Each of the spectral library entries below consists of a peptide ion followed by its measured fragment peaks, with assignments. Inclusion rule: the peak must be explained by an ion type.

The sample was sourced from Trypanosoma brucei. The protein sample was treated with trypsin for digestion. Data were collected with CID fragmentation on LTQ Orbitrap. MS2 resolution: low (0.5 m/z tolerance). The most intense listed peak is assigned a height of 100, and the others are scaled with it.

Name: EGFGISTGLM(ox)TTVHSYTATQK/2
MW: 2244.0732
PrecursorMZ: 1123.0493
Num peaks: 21
376.34 18 y3
548.47 22 y5
780.21 25 y7-H2O
798.55 61 y7
827.77 19 y15 2+
871.52 89 y16 2+
935.48 100 y8
936.49 28 y8 isotope
956.70 50 y18 2+
1030.17 31 y19 2+
1034.34 27 y9
1058.97 37 y20 2+
1236.67 30 y11
1365.65 19 y12-H2O
1383.53 59 y12
1429.68 27 b14-H2O
1430.73 25 b14-H2O isotope
1447.47 35 b14
1553.57 32 y14
1554.67 38 y14 isotope
1654.83 24 y15
Conf.: 99%